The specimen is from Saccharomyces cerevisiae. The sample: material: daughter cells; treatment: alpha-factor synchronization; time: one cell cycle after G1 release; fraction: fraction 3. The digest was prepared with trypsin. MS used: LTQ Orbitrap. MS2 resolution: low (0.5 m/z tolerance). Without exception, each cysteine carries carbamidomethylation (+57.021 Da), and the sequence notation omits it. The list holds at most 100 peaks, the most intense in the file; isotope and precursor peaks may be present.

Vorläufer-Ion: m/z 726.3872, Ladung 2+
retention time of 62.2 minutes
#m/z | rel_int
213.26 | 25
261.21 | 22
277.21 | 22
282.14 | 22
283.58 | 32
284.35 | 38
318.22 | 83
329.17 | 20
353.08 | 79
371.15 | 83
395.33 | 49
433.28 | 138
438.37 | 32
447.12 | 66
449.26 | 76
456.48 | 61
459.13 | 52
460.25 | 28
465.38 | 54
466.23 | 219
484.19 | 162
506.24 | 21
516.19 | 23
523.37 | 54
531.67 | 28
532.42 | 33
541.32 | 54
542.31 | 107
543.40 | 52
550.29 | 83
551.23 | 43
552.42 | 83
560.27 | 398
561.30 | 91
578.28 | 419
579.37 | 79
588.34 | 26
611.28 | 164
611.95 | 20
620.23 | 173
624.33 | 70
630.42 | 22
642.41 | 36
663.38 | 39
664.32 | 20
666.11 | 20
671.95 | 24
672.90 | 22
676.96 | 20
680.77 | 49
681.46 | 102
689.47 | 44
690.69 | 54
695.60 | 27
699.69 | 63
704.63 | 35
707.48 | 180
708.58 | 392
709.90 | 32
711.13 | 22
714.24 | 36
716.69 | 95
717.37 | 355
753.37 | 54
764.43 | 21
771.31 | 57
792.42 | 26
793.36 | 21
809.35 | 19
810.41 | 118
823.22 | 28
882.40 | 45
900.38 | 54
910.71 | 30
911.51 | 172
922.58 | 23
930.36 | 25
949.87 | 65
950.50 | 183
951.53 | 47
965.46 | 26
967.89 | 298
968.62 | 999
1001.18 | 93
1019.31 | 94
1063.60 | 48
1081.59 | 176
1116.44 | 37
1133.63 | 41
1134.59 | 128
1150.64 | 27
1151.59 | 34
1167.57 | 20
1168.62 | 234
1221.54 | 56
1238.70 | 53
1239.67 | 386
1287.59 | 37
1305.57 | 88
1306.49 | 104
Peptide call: VIASIGTEELDGNK(+6.02)
Probability: 99%
Next best: none in contention
Mods: a heavy SILAC label on K14 | Calculated mass: 1450.7611 Da | Error: -0.8 ppm | Matched intensity: 42% | Cleavages seen: 8 of 13 | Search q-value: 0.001 | Protein match: Importin subunit beta-4 (KAP123, P40069) | Order not shown by the fragments: V1-I2, L10-K14
Fragment ions:
| m/z | ion |
|---|---|
| 968.62 | y9 |
| 1239.67 | y12 |
| 717.37 | p-H2O++ |
| 1168.62 | y11 |
| 466.23 | b5-H2O |
| 950.50 | y9-H2O |
| 1081.59 | y10 |
| 620.23 | y12++ |
| 911.51 | y8 |
| 810.41 | y7 |
| 681.46 | y6 |
| 552.42 | y5 |
| 371.15 | b4 |
| 624.33 | b7-H2O |
| 523.37 | b6-H2O |
| 753.37 | b8-H2O |
| 1063.60 | y10-H2O |
| 663.38 | y6-H2O |
| 284.35 | b3 |
| 642.41 | b7 |
| 1151.59 | y11-NH3 |
| 1150.64 | y11-H2O |
| 792.42 | y7-H2O |
| 213.26 | b2 |
| 1167.57 | b12-H2O |